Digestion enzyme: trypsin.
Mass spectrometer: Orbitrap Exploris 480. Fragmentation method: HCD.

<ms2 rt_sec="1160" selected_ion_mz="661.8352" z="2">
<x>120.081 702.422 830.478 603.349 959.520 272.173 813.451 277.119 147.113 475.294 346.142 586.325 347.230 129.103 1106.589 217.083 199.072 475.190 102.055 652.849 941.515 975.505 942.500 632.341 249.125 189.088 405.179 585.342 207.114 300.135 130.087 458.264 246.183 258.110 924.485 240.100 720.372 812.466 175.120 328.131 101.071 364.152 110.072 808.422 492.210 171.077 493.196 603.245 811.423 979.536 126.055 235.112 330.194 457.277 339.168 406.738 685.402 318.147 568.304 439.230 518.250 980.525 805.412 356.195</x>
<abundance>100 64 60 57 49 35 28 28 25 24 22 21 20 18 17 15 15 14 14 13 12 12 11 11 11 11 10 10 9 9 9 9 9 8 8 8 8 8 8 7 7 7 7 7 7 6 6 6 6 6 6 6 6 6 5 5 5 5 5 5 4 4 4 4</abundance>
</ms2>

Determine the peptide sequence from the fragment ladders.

The precursor sits at m/z 661.8352 with charge 2+, so the neutral mass is 1321.656 Da.

y fragments, read from the C-terminus, starting with one water and one proton (19.018):
y1 147.113: +128.095 = K
y2 246.183: +99.070 = V
y3 347.230: +101.047 = T
y4 475.294: +128.064 = Q
y5 603.349: +128.055 = Q
y6 702.422: +99.073 = V
y7 830.478: +128.056 = Q
y8 959.520: +129.042 = E
y9 1106.589: +147.069 = F
Interval from the last y ion to the full peptide (MH+): 216.07 = tentatively C + L/I, or D + T, or E + S, order unknown

Beginning at a proton (1.007), read the b ions from the N-terminus:
b2 217.083: +216.076 = tentatively C + L/I, or D + T, or E + S, order unknown
b3 364.152: +147.069 = F
b4 493.196: +129.044 = E

Partial sequence: <216.076>FEQVQQTVK.

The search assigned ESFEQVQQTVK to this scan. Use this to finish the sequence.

ES weighs 216.075, for the gap of 216.076.
The whole peptide comes to 1321.651 Da, against 1321.656 measured.

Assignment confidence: 99%
Fragment annotation: 147.11: y1 | 246.18: y2 | 347.23: y3 | 475.29: y4 | 603.35: y5 | 702.42: y6 | 830.48: y7 | 959.52: y8 | 1106.59: y9 | 217.08: b2 | 364.15: b3 | 493.20: b4 | 129.10: y1-H2O | 130.09: y1-NH3 | 457.28: y4-H2O | 458.26: y4-NH3 | 585.34: y5-H2O | 586.33: y5-NH3 | 812.47: y7-H2O | 813.45: y7-NH3 | 406.74: y7-H2O(2+) | 941.52: y8-H2O | 942.50: y8-NH3 | 199.07: b2-H2O | 346.14: b3-H2O | 603.25: b5-H2O | 102.06: a1 | 189.09: a2 | 240.10: int. EQ-H2O | 249.13: int. FE-CO | 258.11: int. EQ | 277.12: int. FE | 356.20: int. QVQ | 405.18: int. FEQ | 492.21: int. SFEQ | 101.07: imm(Q) | 120.08: imm(F)